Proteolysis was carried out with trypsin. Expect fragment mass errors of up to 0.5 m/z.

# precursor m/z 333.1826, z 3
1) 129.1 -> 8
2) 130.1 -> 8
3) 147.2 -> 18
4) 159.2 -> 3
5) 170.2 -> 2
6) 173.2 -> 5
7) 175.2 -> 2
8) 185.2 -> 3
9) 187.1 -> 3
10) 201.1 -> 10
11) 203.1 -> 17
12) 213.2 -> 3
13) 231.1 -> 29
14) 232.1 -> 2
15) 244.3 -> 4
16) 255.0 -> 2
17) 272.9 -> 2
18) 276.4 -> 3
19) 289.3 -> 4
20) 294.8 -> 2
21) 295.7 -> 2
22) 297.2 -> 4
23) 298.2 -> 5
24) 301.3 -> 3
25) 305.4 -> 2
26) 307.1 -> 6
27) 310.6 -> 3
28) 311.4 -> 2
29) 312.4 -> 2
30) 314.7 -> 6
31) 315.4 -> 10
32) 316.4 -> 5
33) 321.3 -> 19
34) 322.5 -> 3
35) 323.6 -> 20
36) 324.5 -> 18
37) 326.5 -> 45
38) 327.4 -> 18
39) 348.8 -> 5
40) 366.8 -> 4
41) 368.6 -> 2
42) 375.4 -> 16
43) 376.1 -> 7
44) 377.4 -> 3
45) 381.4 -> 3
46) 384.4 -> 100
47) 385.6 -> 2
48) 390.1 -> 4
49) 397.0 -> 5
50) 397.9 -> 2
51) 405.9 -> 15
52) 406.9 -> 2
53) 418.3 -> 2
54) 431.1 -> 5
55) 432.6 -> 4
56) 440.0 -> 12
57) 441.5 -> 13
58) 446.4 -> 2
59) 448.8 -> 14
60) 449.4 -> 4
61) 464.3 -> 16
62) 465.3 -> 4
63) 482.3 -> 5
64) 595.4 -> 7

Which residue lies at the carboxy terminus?
Lysine (K)

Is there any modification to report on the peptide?
No reportable modification.

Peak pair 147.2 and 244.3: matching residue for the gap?
The distance between the peaks is 97.1, which fits the residue mass of proline (P), 97.1.

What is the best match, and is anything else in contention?
1. TEATLTHPK (99%)

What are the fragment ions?
384.4 y7++ | 231.1 b2 | 147.2 y1 | 203.1 a2 | 375.4 y7-H2O++ | 448.8 y8++ | 440.0 y8-H2O++ | 129.1 y1-H2O | 595.4 y5 | 482.3 y4 | 244.3 y2 | 381.4 y3

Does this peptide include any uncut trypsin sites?
No missed sites.

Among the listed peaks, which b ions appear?
b2.

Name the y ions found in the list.
y1, y2, y3, y4, y5, y7 and y8.

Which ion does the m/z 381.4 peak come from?
The peak at m/z 381.4 is assigned to y3, which represents the last 3 residues (HPK), charge 1+.